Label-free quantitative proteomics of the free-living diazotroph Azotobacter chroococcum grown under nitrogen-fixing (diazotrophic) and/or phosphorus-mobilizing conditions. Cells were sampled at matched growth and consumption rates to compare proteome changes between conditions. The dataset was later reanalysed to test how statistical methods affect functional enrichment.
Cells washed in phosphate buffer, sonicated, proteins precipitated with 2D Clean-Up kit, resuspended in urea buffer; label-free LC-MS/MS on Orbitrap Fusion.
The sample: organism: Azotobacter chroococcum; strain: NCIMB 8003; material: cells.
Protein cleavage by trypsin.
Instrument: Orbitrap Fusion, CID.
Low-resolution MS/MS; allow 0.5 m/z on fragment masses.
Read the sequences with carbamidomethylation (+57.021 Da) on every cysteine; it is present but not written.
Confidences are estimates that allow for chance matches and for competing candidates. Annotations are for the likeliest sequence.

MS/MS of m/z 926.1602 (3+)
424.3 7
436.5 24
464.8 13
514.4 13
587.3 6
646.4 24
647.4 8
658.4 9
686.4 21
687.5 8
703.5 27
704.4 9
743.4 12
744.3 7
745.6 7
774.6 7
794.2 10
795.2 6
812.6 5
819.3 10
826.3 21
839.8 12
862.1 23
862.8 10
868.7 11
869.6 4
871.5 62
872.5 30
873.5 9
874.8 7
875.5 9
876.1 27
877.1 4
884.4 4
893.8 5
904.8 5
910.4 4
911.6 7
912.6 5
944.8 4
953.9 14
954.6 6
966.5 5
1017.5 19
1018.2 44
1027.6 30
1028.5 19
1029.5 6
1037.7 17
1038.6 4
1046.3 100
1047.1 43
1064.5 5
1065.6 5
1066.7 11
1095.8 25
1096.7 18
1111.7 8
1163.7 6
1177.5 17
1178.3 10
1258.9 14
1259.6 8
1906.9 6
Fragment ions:
424.3 b(3)
436.5 y(9)^2
464.8 y(10)^2
514.4 y(11)^2
587.3 b(4)
646.4 y(6)
647.4 y(6) 13C
658.4 a(5)
703.5 y(7)
704.4 y(7) 13C
743.4 b(6)
744.3 b(6) 13C
774.6 y(8)
826.3 b(14)^2
839.8 y(24)^3
862.1 y(17)^2
871.5 y(9)
872.5 y(9) 13C
875.5 b(15)^2
953.9 b(17)^2
1017.5 y(20)^2
1027.6 y(11)
1028.5 y(11) 13C
1037.7 b(19)^2
1046.3 y(21)^2
1095.8 y(22)^2
1177.5 y(23)^2
1258.9 y(24)^2
Proposed peptides:
1) FIYYVGPVDPVRDEVVGPAGPTTATR | 99%
Formula: C127H194N32O38 | Monoisotopic mass: 2775.4232 Da | Intensity explained: 62% | Backbone bonds with an ion: 13 of 25 | Neutral mass: 2775.459 Da | Residues the ladder does not order: F1-I2, P7-D9, P10-E14, P21-R26